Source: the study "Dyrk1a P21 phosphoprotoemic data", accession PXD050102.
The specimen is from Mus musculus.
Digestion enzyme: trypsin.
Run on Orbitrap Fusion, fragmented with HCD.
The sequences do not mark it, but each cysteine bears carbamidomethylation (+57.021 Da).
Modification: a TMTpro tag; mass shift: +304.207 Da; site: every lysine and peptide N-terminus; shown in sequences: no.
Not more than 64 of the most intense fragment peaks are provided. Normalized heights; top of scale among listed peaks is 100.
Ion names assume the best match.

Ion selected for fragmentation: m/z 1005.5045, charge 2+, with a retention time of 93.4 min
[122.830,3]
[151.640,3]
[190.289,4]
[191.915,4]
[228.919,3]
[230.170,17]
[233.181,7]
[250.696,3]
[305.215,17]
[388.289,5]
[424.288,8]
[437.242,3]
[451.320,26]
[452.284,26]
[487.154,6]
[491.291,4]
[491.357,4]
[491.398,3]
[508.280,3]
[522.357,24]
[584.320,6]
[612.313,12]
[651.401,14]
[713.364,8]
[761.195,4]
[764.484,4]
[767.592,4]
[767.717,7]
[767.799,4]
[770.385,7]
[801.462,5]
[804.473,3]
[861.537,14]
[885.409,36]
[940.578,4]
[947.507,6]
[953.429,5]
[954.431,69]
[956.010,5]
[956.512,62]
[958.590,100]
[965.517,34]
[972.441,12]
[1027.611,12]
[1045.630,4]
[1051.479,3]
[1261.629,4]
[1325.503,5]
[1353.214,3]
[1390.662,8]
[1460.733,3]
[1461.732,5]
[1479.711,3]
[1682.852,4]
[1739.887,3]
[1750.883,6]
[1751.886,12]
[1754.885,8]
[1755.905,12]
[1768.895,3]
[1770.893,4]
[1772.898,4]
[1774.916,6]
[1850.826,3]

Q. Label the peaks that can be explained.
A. intact tag = 305.22, a1 = 424.29, internal PPLE = 437.24, y1 = 451.32, b1 = 452.28, internal PPLEA = 508.28, y2 = 522.36, a2 = 584.32, b2 = 612.31, y3 = 651.40, b3 = 713.36, y4 = 764.48, b4 = 770.39, y5 = 861.54, b5 = 885.41, y6-H2O = 940.58, b6-H3PO4 = 954.43, precursor-H3PO4++ = 956.51, y6 = 958.59, y7-H3PO4 = 1027.61, b7-H3PO4 = 1051.48, b9-H3PO4 = 1261.63, b10-H3PO4 = 1390.66, y11-H3PO4 = 1460.73, y11-H3PO4 iso1 = 1461.73

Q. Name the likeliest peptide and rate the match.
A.
  FCTGDS[+79.9663]PPLEAK	confident, 99%

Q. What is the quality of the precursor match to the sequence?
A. Since the calculated m/z is 1005.4986, the error works out to +5.9 ppm.